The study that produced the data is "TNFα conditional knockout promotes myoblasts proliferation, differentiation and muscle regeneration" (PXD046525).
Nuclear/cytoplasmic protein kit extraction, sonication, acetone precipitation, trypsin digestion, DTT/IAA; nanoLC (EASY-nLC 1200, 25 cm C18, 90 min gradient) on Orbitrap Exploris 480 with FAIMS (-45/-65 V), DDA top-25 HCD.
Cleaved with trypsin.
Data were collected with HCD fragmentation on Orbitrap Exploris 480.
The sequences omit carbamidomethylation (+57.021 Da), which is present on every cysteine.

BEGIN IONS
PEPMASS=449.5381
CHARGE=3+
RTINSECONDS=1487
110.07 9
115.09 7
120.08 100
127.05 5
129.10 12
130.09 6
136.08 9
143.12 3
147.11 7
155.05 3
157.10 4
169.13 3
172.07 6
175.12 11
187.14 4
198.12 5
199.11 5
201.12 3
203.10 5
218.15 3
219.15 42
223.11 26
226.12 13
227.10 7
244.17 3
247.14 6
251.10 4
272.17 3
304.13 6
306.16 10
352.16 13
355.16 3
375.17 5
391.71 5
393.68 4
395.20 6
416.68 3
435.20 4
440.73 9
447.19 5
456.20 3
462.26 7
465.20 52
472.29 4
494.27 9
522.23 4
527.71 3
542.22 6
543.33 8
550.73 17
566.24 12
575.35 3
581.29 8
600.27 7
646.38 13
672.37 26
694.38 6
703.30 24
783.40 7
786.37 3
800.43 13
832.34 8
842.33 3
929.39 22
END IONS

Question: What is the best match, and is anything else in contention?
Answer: FVGNPEHMEMR
ID confidence: 99%

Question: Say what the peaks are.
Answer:
m/z 110.07: H immonium
m/z 120.08: F immonium
m/z 129.10: internal VG-CO
m/z 157.10: internal VG
m/z 172.07: internal GN
m/z 175.12: y1
m/z 199.11: internal PE-CO
m/z 219.15: a2
m/z 227.10: internal PE
m/z 247.14: b2
m/z 306.16: y2
m/z 352.16: y5++
m/z 416.68: y6++
m/z 435.20: y3
m/z 456.20: y7-H2O++
m/z 465.20: y7++
m/z 522.23: y8++
m/z 542.22: y9-NH3++
m/z 550.73: y9++
m/z 566.24: y4
m/z 600.27: y10++
m/z 703.30: y5
m/z 832.34: y6
m/z 929.39: y7